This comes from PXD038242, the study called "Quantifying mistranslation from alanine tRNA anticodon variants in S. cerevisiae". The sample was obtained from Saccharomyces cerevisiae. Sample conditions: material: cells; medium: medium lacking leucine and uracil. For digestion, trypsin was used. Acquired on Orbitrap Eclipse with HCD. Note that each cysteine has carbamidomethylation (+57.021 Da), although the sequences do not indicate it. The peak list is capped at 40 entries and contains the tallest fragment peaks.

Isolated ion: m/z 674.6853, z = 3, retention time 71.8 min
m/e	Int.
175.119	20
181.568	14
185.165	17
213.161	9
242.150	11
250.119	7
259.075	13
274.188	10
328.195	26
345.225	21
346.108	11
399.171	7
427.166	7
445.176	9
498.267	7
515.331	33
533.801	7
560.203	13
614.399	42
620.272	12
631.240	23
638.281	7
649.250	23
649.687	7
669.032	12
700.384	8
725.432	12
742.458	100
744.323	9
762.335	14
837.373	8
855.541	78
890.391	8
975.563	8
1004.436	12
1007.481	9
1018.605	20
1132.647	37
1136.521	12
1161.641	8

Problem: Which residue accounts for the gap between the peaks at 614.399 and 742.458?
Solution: They sit 128.059 apart, and that matches glutamine (Q) (residue mass 128.059).

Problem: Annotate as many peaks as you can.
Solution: 175.119 [y1]; 242.150 [LQ internal]; 259.075 [b2-H2O]; 274.188 [y2]; 328.195 [y3-NH3]; 345.225 [y3]; 346.108 [b3-H2O]; 445.176 [b4-H2O]; 515.331 [y4]; 560.203 [b5-H2O]; 614.399 [y5]; 631.240 [b6-H2O]; 649.250 [b6]; 725.432 [y6-NH3]; 742.458 [y6]; 744.323 [b7-H2O]; 762.335 [b7]; 855.541 [y7]; 890.391 [b8]; 1004.436 [b9]; 1018.605 [y8]; 1132.647 [y9]

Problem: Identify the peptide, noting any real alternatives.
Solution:
* EM[Oxidation]SVDALQNYLQVK[Acetyl]AVR, high, 99%

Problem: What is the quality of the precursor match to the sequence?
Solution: The expected m/z is 674.6823, making the error +4.4 ppm.